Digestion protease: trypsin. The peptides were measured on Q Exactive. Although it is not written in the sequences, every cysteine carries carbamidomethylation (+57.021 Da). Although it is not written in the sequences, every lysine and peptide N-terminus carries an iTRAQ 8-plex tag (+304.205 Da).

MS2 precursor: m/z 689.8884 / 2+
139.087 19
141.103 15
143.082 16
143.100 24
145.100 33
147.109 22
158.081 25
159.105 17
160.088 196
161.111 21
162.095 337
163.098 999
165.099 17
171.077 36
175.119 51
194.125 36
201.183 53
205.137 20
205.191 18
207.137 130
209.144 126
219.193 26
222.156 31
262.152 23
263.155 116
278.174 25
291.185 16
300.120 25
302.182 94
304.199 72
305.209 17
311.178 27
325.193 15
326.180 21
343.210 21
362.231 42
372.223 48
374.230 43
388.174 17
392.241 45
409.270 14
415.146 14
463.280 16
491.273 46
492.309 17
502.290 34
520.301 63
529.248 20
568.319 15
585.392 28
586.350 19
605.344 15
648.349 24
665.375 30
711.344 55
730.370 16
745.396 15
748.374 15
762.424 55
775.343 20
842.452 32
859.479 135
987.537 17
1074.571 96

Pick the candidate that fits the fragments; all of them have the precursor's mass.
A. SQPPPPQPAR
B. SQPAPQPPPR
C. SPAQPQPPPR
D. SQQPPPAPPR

SQPPPPQPAR, choice A. Matching b and y ions: 9 for A, 6 for B, 3 for C and 6 for D.

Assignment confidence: confident, 99%
Peak labels: 175.12 = y1, 343.21 = y3, 568.32 = y5, 665.38 = y6, 762.42 = y7, 859.48 = y8, 987.54 = y9, 392.24 = b1, 520.30 = b2, 326.18 = y3-NH3, 648.35 = y6-NH3, 745.40 = y7-NH3, 842.45 = y8-NH3, 502.29 = b2-H2O, 492.31 = a2